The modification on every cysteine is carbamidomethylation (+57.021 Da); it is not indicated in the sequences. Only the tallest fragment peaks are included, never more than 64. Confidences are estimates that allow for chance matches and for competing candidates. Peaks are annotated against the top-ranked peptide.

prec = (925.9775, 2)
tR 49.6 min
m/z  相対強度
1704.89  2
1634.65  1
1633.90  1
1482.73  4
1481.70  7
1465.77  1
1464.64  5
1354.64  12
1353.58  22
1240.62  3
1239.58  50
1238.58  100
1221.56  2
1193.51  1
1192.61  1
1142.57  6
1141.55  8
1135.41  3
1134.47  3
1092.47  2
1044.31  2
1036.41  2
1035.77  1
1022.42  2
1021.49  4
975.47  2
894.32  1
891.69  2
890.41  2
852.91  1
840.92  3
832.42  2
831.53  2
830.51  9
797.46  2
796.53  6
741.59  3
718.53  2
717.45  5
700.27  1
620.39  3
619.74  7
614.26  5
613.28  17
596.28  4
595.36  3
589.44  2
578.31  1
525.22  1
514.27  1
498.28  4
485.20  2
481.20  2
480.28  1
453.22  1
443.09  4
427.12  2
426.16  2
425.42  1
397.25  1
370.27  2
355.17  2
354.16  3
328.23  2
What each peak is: 498.28 (b5); 595.36 (b6-H2O); 596.28 (b6-NH3); 613.28 (b6); 614.26 (b6+i); 619.74 (y11^2); 717.45 (y6); 718.53 (y6+i); 741.59 (y13^2); 796.53 (y14-H2O^2); 830.51 (y7); 831.53 (y7+i); 840.92 (y15^2); 1021.49 (b10); 1022.42 (b10+i); 1134.47 (b11); 1141.55 (y10); 1142.57 (y10+i); 1238.58 (y11); 1239.58 (y11+i); 1353.58 (y12); 1354.64 (y12+i); 1464.64 (y13-NH3); 1465.77 (y13-NH3+i); 1481.70 (y13); 1482.73 (y13+i)
Candidate: VAAQQDPPS[Formyl]VLQEELAK (prob. 85%) or anything else (prob. 15%)
Molecular formula: C80H131N21O29 | Mass error: -0.9 ppm | Intensity explained: 81% | Bonds covered: 7 of 16 | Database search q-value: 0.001 | Neutral mass: 1849.940 Da | Residues whose order the peaks leave open: V1-A2, A3-Q4, P8-V10, Q12-K17

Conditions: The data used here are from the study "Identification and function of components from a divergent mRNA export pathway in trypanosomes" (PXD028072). The biological material was derived from Trypanosoma cruzi Dm28c. The sample: strain: Dm28c; treatment: pull-down bait TcSub2. Protease for the digest: trypsin. Recorded on LTQ Orbitrap XL ETD. Fragment masses are of low resolution, good to about 0.5 m/z.